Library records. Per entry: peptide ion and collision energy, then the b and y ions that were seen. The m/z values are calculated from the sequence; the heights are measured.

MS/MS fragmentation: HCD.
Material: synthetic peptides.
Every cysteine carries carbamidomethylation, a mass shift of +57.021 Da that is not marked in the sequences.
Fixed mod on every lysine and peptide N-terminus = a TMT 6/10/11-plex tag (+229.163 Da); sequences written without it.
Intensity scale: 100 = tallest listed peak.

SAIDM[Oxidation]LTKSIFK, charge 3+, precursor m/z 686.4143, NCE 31
317.202 19 [b1], 376.276 36 [y1], 388.239 22 [b2], 501.323 18 [b3], 523.344 43 [y2]
540.863 35 [y5²⁺], 591.387 16 [y6²⁺], 616.350 100 [b4], 636.428 25 [y3], 647.929 11 [y7²⁺]
667.891 21 [b8²⁺], 711.407 14 [b9²⁺], 721.446 64 [y8²⁺], 723.460 37 [y4], 763.386 5 [b5]
767.949 21 [b10²⁺], 778.960 13 [y9²⁺], 835.502 8 [y10²⁺], 841.484 12 [b11²⁺], 871.020 8 [y11²⁺]
876.470 6 [b6], 977.518 4 [b7], 1080.718 6 [y5], 1181.766 3 [y6], 1681.960 2 [b11]

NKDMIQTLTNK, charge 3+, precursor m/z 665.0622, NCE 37
344.213 5 [b1], 376.276 100 [y1], 408.753 82 [b3²⁺], 474.273 43 [b4²⁺], 490.319 23 [y2]
530.815 34 [b5²⁺], 591.366 48 [y3], 594.844 55 [b6²⁺], 645.368 39 [b7²⁺], 701.910 11 [b8²⁺]
704.450 23 [y4], 752.434 9 [b9²⁺], 805.498 27 [y5], 809.455 7 [b10²⁺], 816.498 16 [b3]
933.557 18 [y6], 947.538 5 [b4], 1046.641 5 [y7], 1060.623 5 [b5], 1177.681 7 [y8]
1188.681 5 [b6], 1289.729 5 [b7]

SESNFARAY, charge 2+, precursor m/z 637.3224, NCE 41
182.081 18 [y1], 253.118 6 [y2], 317.202 11 [b1], 409.219 5 [y3], 446.245 25 [b2]
480.257 6 [y4], 511.267 15 [b7²⁺], 533.277 23 [b3], 546.785 4 [b8²⁺], 627.325 8 [y5]
647.320 100 [b4], 741.368 5 [y6], 794.388 39 [b5], 828.400 25 [y7], 865.425 19 [b6]
957.442 9 [y8]

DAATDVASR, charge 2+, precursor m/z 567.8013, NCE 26
175.119 15 [y1], 345.197 14 [b1], 416.234 5 [b2], 432.257 96 [y4], 487.271 3 [b3]
547.283 3 [y5], 648.331 4 [y6], 703.346 100 [b5], 719.368 3 [y7], 790.405 14 [y8]
802.414 9 [b6], 873.452 13 [b7], 960.484 11 [b8]

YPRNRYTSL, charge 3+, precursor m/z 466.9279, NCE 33
132.102 100 [y1], 219.134 90 [y2], 320.182 4 [y3], 323.697 45 [b3²⁺], 377.198 5 [y6²⁺]
380.719 13 [b4²⁺], 393.234 61 [b1], 455.249 7 [y7²⁺], 458.769 19 [b5²⁺], 483.245 2 [y4]
503.775 28 [y8²⁺], 590.825 4 [b7²⁺], 634.341 4 [b8²⁺], 639.346 5 [y5], 753.389 14 [y6]

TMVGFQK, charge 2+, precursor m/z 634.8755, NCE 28
331.218 62 [b1], 376.276 44 [y1], 462.258 69 [b2], 504.334 25 [y2], 561.327 81 [b3]
618.348 25 [b4], 651.403 19 [y3], 708.424 100 [y4], 765.417 25 [b5], 807.493 38 [y5]
893.475 19 [b6], 938.533 38 [y6]

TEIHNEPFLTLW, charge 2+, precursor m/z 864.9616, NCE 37
205.097 11 [y1], 318.181 7 [y2], 331.218 3 [b1], 460.260 40 [b2], 477.248 100 [b6²⁺]
525.775 59 [b7²⁺], 573.345 51 [b3], 599.309 35 [b8²⁺], 655.851 8 [b9²⁺], 706.375 4 [b10²⁺]
710.403 56 [b4], 824.446 38 [b5], 953.489 88 [b6], 1050.542 3 [b7], 1197.610 8 [b8]
1310.694 3 [b9]